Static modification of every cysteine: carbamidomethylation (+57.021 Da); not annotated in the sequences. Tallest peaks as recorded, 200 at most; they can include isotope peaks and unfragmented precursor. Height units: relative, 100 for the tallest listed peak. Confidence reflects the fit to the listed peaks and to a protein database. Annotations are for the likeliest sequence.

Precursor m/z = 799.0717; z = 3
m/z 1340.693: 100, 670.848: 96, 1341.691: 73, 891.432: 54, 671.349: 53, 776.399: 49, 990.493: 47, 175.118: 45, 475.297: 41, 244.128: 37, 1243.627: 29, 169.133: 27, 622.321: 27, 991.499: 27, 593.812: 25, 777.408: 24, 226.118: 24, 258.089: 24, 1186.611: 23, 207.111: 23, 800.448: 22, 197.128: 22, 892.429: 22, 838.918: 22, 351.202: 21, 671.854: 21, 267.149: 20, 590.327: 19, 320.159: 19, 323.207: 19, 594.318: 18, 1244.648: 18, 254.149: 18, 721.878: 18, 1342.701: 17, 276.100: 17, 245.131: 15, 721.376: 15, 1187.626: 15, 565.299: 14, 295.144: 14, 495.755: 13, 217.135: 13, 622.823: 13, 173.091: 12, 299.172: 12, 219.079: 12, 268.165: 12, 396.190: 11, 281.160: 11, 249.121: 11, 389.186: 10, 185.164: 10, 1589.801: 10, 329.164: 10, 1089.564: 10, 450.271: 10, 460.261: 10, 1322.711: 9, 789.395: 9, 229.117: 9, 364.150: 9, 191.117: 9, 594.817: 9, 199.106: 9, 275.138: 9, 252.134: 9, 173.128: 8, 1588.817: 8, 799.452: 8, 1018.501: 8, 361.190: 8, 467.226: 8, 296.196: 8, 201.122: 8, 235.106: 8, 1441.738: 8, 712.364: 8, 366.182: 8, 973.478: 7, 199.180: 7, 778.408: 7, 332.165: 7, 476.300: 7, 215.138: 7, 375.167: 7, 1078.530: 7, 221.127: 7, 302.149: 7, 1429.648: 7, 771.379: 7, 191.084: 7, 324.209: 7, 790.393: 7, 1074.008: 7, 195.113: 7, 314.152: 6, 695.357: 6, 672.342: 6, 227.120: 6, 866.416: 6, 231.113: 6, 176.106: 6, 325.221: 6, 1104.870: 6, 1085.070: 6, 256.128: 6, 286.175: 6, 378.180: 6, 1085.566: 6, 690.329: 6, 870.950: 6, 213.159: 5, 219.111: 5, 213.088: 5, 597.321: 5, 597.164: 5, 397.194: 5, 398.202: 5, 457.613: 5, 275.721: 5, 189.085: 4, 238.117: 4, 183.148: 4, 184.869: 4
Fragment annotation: 175.118 y1 | 475.297 y4 | 590.327 y5 | 776.399 y6 | 891.432 y7 | 990.493 y8 | 495.755 y8++ | 1089.564 y9 | 1186.611 y10 | 593.812 y10++ | 1243.627 y11 | 622.321 y11++ | 1340.693 y12 | 670.848 y12++ | 1441.738 y13 | 721.376 y13++ | 1588.817 y14 | 244.128 b3 | 375.167 b4 | 973.478 y8-NH3 | 712.364 y13-H2O++ | 226.118 b3-H2O | 789.395 b8-H2O | 169.133 int PV-CO | 173.091 int TA | 191.084 int SM-CO | 191.117 int AF-CO | 197.128 int PV | 199.106 int TP | 215.138 int LT | 217.135 int ML-CO | 219.079 int SM | 219.111 int AF | 221.127 int FT-CO | 231.113 int FT-H2O | 238.117 int TPG-H2O | 245.131 int ML | 249.121 int FT | 252.134 int PGP | 254.149 int GPV | 256.128 int TPG | 258.089 int GSM-H2O | 267.149 int FF-CO | 268.165 int LTA-H2O | 276.100 int GSM | 286.175 int LTA | 295.144 int FF | 296.196 int PVV | 302.149 int TAF-H2O | 314.152 int SML-H2O | 320.159 int TAF | 332.165 int SML | 351.202 int PGPV | 366.182 int AFF | 378.180 int FFT-H2O | 389.186 int GSML | 396.190 int FFT | 450.271 int PGPVV | 467.226 int TAFF | 565.299 int PGPVVD | 227.120 b3-H2O 13C | 397.194 int FFT 13C | 476.300 y4 13C | 594.318 y10++ 13C | 594.817 y10++ 13C2 | 622.823 y11++ 13C | 671.349 y12++ 13C | 671.854 y12++ 13C2 | 721.878 y13++ 13C | 777.408 y6 13C | 778.408 y6 13C2 | 790.393 b8-H2O 13C | 892.429 y7 13C | 991.499 y8 13C | 1341.691 y12 13C | 1342.701 y12 13C2
Assignment: VGSMLTAFFTPGPVVDWDTAKR (prob. 99%)
Mods: none | Chemical formula: C110H167N27O31S | Calculated mass: 2394.2042 Da | Mass error: -4.6 ppm | Protein: Glutamate-1-semialdehyde 2,1-aminomutase (hemL, A0A0K2GJ57) | Organism: Nitrospira moscoviensis | Measured neutral mass: 2394.193 Da

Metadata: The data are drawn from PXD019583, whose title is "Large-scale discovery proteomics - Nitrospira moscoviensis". The sample under study is from Nitrospira moscoviensis. Recorded for this sample: run type: fraction series; strain: M-1; genome: NZ_CP011801.1; material: cells; medium: NOB mineral salts medium with nitrite; setting: membrane bioreactor, steady state; extract: soluble protein fraction, high pH reversed-phase fractionated; fraction: high pH fraction 8. Cleaved with trypsin. MS instrument: Q Exactive.